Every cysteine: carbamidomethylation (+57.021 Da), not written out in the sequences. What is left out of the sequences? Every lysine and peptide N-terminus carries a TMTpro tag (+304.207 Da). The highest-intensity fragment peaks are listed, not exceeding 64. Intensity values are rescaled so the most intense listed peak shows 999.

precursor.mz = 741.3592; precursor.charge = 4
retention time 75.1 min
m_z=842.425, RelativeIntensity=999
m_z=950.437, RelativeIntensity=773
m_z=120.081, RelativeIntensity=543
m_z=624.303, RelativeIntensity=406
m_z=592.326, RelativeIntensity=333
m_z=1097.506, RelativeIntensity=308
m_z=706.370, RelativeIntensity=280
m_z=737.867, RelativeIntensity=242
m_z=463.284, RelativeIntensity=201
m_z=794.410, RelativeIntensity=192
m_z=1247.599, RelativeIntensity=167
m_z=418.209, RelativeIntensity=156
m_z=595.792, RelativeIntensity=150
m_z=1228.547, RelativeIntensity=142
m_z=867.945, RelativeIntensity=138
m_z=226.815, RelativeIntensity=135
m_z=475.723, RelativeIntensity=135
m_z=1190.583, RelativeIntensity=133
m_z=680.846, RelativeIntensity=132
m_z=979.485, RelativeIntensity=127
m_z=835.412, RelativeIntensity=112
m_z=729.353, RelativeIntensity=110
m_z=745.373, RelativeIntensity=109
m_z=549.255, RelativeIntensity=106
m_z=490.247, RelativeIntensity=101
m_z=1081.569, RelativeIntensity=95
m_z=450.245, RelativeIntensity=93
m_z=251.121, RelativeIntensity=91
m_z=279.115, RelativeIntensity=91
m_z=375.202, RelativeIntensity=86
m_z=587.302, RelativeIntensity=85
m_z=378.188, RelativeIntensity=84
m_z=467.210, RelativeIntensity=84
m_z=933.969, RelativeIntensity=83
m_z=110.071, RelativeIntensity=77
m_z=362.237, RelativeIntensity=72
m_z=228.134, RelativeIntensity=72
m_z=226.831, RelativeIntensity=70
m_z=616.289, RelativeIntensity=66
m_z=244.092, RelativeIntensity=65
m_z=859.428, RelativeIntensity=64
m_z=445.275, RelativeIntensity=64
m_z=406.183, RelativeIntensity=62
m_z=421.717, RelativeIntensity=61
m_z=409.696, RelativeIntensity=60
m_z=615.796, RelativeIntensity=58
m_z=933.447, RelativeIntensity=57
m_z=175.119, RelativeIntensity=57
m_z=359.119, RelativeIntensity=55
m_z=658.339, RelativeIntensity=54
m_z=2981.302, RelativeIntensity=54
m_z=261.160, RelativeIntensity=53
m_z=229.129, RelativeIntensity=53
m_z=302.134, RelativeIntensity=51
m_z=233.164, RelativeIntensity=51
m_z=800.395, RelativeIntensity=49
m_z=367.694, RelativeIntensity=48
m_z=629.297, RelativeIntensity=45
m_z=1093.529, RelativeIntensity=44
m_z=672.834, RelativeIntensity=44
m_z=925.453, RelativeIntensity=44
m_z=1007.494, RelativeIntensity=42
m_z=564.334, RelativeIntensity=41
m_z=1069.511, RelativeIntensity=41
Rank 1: GTENEDFMFLNLGPNHPSAHGAFR (almost certain, 99%)
PTMs: only the fixed ones; Intensity explained: 82%; Bond coverage: 21 of 23; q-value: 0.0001; Order not fixed by the main ion series: G21-F23
Annotation: H immonium 110.071, F immonium 120.081, y1 175.119, int. LN 228.134, int. FL-CO 233.164, int. EN 244.092, int. FM-CO 251.121, int. FL 261.160, int. FM 279.115, int. NED 359.119, b1 362.237, int. FLN 375.202, int. GPNH 406.183, y8++ 421.717, b2-H2O 445.275, y4 450.245, b2 463.284, y9++ 490.247, a3 564.334, y5 587.302, b3 592.326, y11++ 595.792, y12-NH3++ 615.796, y12++ 624.303, y6 658.339, y13++ 680.846, b4 706.370, y14-NH3++ 729.353, y14++ 737.867, y7 745.373, y15++ 794.410, b5 835.412, y8 842.425, y16-NH3++ 859.428, y16++ 867.945, b6 950.437, y9 979.485, a7 1069.511, y10 1093.529, b7 1097.506, y11 1190.583, b8 1228.547, y12 1247.599

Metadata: Proteins were proteolysed with trypsin. Instrument for these spectra: Orbitrap Fusion Lumos.